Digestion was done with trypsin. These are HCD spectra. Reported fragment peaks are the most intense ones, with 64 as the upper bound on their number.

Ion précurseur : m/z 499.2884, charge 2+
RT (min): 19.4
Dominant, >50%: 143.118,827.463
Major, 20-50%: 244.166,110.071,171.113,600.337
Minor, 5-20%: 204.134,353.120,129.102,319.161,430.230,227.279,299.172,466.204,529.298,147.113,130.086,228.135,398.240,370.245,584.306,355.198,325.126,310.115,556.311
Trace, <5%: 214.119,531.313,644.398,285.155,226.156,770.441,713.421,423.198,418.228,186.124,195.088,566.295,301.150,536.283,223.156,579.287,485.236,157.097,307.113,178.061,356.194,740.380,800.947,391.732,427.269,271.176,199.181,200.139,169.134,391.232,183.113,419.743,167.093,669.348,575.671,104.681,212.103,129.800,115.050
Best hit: AVGGLAVGEPK (prob. 0.99)
Modified residues: none
Chemical formula: C44H76N12O14
Calculated mass: 996.5604 Da
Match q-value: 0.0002
Precursor neutral mass: 996.562 Da
Residues whose order the peaks leave open: A1-V2, G8-E9
Fragment matches:
* 147.113 = y1+
* 244.166 = y2+
* 430.230 = y4+
* 529.298 = y5+
* 600.337 = y6+
* 713.421 = y7+
* 770.441 = y8+
* 827.463 = y9+
* 171.113 = b2+
* 228.135 = b3+
* 285.155 = b4+
* 398.240 = b5+
* 129.102 = y1-H2O+
* 130.086 = y1-NH3+
* 226.156 = y2-H2O+
* 355.198 = y3-H2O+
* 143.118 = a2+
* 200.139 = a3+
* 370.245 = a5+
* 115.050 = GG internal
* 157.097 = VG internal
* 214.119 = VGG internal
* 299.172 = GGLA internal